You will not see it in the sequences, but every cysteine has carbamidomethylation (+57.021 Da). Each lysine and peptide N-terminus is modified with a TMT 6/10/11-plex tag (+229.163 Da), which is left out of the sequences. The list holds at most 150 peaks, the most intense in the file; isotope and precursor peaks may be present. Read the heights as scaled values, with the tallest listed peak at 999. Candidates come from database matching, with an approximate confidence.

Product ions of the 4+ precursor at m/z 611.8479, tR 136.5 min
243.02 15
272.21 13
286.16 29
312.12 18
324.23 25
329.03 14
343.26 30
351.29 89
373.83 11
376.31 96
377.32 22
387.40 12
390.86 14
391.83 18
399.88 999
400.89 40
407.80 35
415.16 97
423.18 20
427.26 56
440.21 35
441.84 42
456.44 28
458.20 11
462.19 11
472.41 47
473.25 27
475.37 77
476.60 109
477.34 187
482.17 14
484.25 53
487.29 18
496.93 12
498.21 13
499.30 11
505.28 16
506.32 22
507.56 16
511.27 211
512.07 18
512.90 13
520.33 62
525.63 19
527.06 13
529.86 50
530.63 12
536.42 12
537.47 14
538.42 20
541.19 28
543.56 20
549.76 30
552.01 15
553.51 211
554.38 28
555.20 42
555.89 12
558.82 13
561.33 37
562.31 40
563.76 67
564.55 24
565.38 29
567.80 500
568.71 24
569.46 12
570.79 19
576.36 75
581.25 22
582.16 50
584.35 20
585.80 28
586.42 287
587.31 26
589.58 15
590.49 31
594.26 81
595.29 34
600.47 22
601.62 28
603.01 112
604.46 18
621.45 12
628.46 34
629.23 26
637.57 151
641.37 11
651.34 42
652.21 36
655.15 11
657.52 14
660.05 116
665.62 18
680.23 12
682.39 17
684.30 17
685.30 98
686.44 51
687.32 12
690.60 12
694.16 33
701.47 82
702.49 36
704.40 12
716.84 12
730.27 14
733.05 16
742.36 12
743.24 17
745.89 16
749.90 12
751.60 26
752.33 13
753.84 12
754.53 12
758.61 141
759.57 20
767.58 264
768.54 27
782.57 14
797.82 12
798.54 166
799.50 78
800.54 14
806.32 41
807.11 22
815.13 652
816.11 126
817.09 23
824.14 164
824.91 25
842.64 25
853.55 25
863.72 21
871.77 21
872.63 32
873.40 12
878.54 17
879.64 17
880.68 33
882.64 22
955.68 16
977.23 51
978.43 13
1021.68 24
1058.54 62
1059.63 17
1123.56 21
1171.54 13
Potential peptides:
#1 SGLVVEEDLFNTLPPEVK (confidence 99%)
Mods: only the fixed ones
Molecular formula: C106[13C]8H184N22[15N]2O34
Theoretical neutral mass: 2443.3616 Da
Error: +0.4 ppm
Intensity explained: 40%
Bonds covered: 9 of 17
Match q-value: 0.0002
From protein: Volume-regulated anion channel subunit LRRC8A (LRRC8A, Q8IWT6)
Residues whose order the peaks leave open: S1-E7, N11-T12, P15-E16
Interpreted peaks:
351.29 → y4²⁺
376.31 → y1
377.32 → y1 13C
399.88 → y5²⁺
475.37 → y2
637.57 → y9²⁺
660.05 → b10²⁺
701.47 → y4
702.49 → y4 13C
751.60 → y11²⁺
758.61 → b12-H2O²⁺
767.58 → b12²⁺
798.54 → y5
799.50 → y5 13C
815.13 → b13-H2O²⁺
824.14 → b13²⁺
1058.54 → b8
1059.63 → b8 13C

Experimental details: Source organism: Homo sapiens. Conditions of this sample: fraction: 2. The digest was prepared with trypsin. Spectra were recorded on Orbitrap Fusion Lumos using CID fragmentation. Low-resolution MS/MS; allow 0.5 m/z on fragment masses.